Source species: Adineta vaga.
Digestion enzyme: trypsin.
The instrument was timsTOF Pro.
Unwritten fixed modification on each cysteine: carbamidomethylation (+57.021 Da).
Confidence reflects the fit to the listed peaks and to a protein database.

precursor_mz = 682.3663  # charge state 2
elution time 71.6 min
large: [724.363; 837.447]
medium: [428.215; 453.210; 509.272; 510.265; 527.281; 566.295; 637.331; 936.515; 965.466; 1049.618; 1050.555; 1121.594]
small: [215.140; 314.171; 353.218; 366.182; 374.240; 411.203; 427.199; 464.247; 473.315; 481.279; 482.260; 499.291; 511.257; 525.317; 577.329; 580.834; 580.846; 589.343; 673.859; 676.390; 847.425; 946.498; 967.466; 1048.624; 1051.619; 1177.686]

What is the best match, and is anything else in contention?
ELANVISAIYDR - 99%

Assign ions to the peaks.
y7 837.447, y6 724.363, y8 936.515, b4 428.215, b5 527.281, b5-H2O 509.272, y9 1050.555, y10 1121.594, y4 566.295, y5 637.331, y3 453.210, a2 215.140, a5 499.291, b3 314.171